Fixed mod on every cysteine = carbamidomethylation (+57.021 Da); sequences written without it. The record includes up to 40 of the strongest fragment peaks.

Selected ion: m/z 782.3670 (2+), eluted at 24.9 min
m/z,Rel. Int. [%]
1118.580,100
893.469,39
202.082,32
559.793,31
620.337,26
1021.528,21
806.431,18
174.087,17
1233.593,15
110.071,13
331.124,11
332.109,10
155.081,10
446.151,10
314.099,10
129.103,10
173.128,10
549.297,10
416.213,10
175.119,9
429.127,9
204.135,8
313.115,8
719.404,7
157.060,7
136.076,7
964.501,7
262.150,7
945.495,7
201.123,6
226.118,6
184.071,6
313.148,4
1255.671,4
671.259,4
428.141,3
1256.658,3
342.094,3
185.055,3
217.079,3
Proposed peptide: NSEDPGASSVASTVSR [almost certain, 99%]
Chemical formula: C61H102N20O28; Calculated mass: 1562.7172 Da; Intensity explained: 86%; Protein's organism: Phaeodactylum tricornutum; Measured neutral mass: 1562.719 Da
Labelled peaks: {"y12": 1118.580, "y9": 893.469, "b2": 202.082, "y12^2+": 559.793, "y6": 620.337, "y11": 1021.528, "y8": 806.431, "a2": 174.087, "y13": 1233.593, "b3": 331.124, "SED internal": 332.109, "PG internal": 155.081, "b4": 446.151, "b3-17": 314.099, "TV-28 internal": 173.128, "y5": 549.297, "y1": 175.119, "b4-17": 429.127, "b3-18": 313.115, "y7": 719.404, "y10": 964.501, "y2": 262.150, "TV internal": 201.123, "PGA internal": 226.118, "b2-18": 184.071, "PGAS internal": 313.148, "b7": 671.259, "b4-18": 428.141, "b2-17": 185.055, "SE internal": 217.079}

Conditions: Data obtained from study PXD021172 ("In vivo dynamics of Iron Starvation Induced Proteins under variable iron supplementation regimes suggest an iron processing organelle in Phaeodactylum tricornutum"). Material from Phaeodactylum tricornutum was analysed. Sample conditions: material: cells. The enzyme used for digestion was trypsin. Note that the instrument was Q Exactive Plus.